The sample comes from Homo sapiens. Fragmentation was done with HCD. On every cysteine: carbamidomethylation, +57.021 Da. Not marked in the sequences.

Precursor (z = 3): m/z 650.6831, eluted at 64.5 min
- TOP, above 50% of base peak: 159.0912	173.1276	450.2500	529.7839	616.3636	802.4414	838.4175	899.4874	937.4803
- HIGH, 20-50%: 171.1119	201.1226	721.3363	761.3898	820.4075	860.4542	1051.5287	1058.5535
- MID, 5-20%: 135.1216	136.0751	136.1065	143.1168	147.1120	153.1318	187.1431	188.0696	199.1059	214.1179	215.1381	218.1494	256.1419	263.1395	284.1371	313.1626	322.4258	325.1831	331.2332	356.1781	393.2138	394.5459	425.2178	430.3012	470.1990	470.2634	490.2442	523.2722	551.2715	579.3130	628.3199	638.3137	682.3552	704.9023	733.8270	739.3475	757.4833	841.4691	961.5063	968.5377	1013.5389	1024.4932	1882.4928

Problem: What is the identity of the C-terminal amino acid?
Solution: The residue is lysine (K).

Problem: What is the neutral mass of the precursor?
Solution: 1949.027 Da, where the mass equals 3 times (m/z − 1.00728).

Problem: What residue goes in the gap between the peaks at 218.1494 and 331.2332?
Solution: Delta = 113.0838; match: leucine or isoleucine (L/I) (residue mass 113.0841).

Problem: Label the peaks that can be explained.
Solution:
mz,ion
147.1120,y1 +K
218.1494,y2 +A
331.2332,y3 +L
430.3012,y4 +V
616.3636,y6 +GE
802.4414,y7 +W
899.4874,y8 +P
450.2500,y8(2+)
1013.5389,y9 +N
171.1119,b2 +VA
551.2715,b5 +WGH
739.3475,b7 +ST
838.4175,b8 +V
937.4803,b9 +V
1051.5287,b10 +N
201.1226,y2-17
393.2138,y7-17(2+)
721.3363,b7-18
820.4075,b8-18
143.1168,a2
523.2722,a5
214.1179,VN internal
256.1419,PW-28 internal
284.1371,PW internal
470.1990,PWGE internal
682.3552,PWGEVL internal
159.0912,imm(W)

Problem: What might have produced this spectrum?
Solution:
1) VAWGHSTVVNPWGEVLAK [0.99]

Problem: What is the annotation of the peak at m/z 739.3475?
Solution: Identity of m/z 739.3475: b7 - the first 7 residues (VAWGHST), charge 1+.

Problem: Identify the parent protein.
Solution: Omega-amidase NIT2 (NIT2, Q9NQR4), residues 217 to 234.

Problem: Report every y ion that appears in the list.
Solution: y1, y2, y3, y4, y6, y7, y8 and y9.

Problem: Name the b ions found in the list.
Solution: b2, b5, b7, b8, b9 and b10.